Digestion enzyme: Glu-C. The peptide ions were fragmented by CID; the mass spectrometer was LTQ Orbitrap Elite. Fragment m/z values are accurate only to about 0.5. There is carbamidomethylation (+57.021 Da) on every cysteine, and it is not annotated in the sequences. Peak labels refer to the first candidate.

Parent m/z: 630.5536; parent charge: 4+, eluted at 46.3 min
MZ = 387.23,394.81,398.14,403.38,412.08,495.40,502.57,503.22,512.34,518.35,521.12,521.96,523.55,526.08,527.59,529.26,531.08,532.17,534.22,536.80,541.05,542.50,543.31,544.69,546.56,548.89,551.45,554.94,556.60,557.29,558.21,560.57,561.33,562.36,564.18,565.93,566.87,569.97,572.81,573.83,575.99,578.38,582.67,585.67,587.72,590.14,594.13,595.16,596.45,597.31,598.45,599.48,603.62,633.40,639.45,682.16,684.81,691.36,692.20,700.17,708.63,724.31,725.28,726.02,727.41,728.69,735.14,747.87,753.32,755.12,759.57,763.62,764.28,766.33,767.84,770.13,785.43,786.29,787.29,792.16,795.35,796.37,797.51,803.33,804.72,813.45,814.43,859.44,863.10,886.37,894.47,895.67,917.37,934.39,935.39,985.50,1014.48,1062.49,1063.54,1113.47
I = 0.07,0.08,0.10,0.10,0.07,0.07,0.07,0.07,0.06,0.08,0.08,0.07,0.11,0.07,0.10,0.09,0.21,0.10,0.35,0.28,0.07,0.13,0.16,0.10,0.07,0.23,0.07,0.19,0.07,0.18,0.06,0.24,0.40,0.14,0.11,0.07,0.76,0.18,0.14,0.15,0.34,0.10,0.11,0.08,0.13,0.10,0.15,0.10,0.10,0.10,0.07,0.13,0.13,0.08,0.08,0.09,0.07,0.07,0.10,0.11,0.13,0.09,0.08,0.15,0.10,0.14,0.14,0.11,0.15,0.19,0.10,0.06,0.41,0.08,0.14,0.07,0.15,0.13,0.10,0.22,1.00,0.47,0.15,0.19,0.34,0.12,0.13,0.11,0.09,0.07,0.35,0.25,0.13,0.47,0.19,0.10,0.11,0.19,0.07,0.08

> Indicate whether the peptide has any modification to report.
Yes (acetylation on the N-terminus).

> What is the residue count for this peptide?
22 residues long.

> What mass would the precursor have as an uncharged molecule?
It comes to 2518.185 Da, via (m/z − 1.00728) × 4.

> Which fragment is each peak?
561.33 y5; 795.35 y7; 894.47 y8; 684.81 y12²⁺; 753.32 y13²⁺; 803.33 b7; 1014.48 b9; 764.28 b13²⁺; 813.45 b14²⁺; 863.10 b15²⁺; 562.36 y5+i; 796.37 y7+i

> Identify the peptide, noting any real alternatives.
[Acetyl]-SNTNKSEPNHSCKVVYASRVAE 0.98

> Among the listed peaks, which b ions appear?
b7, b9, b13, b14 and b15.

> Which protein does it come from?
Methylenetetrahydrofolate dehydrogenase [NAD(+)] (mtd1, Q9P786), residues 2 to 23.

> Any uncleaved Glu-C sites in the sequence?
The peptide contains none.